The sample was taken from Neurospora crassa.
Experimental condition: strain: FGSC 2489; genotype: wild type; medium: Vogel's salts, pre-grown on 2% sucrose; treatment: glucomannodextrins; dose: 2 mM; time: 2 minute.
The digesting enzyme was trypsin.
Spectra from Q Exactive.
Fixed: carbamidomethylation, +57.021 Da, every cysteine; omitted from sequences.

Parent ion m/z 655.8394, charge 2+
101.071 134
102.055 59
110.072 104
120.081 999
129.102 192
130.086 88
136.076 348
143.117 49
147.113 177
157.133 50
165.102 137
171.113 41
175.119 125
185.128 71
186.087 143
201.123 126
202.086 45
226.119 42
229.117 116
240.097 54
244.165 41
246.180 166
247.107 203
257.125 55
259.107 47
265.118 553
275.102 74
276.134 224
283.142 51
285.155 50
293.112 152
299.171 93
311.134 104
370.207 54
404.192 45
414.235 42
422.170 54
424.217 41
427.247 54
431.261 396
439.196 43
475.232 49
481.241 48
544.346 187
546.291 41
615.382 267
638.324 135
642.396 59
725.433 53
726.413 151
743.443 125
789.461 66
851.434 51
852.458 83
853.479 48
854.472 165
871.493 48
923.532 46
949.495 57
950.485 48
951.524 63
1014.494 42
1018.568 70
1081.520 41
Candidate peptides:
1) EYFQQAIGQVK: 99%
Mods: none
Formula: C60H91N15O18
Intensity explained: 71%
Cleavages seen: 8 of 10
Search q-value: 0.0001
Taxon: Neurospora crassa
Order not fixed by the main ion series: E1-Y2, G8-Q9
Annotation: 147.113 (y1) | 246.180 (y2) | 431.261 (y4) | 544.346 (y5) | 615.382 (y6) | 743.443 (y7) | 871.493 (y8) | 1018.568 (y9) | 293.112 (b2) | 129.102 (y1-18) | 130.086 (y1-17) | 414.235 (y4-17) | 726.413 (y7-17) | 854.472 (y8-17) | 275.102 (b2-18) | 422.170 (b3-18) | 102.055 (a1) | 265.118 (a2) | 143.117 (int IG-28) | 157.133 (int AI-28) | 171.113 (int IG) | 185.128 (int AI) | 186.087 (int GQ) | 257.125 (int QQ) | 276.134 (int FQ) | 285.155 (int GQV) | 299.171 (int IGQ) | 370.207 (int QAIG) | 404.192 (int FQQ) | 439.196 (int YFQ) | 475.232 (int FQQA) | 101.071 (Q immonium) | 120.081 (F immonium) | 136.076 (Y immonium)